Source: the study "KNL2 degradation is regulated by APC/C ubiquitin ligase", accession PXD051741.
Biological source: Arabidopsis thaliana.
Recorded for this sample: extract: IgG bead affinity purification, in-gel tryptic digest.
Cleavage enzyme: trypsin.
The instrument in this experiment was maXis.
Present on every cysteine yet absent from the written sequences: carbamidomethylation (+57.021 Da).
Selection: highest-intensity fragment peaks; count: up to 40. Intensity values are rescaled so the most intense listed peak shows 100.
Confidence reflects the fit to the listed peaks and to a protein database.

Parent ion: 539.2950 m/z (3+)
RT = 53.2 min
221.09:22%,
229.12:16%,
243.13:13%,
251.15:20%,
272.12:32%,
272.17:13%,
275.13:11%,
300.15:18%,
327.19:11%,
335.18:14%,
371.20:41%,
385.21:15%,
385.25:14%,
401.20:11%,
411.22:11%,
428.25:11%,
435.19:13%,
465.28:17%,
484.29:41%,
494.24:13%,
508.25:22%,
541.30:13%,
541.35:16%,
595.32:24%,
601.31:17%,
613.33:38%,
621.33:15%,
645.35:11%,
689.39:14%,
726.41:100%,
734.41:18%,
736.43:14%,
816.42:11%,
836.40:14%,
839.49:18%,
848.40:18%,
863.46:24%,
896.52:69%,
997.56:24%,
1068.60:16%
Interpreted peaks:
- y3, 371.20
- y4, 484.29
- y5, 613.33
- y6, 726.41
- y7, 839.49
- y8, 896.52
- y9, 997.56
- y10, 1068.60
- b2, 221.09
- b4, 435.19
- y5-H2O, 595.32
- y13-H2O 2+, 689.39
- internal DL, 229.12
- internal LE, 243.13
- internal LH, 251.15
- internal GVD, 272.12
- internal DLA, 300.15
- internal GVDL, 385.21
Proposed peptide: YGVDLATGILELHSK (confidence 0.99)
Modified residues: none; Formula: C73H118N18O23; Calculated monoisotopic mass: 1614.8617 Da; Precursor mass error: +0.9 ppm; Explained intensity: 62%; Observed mass: 1614.863 Da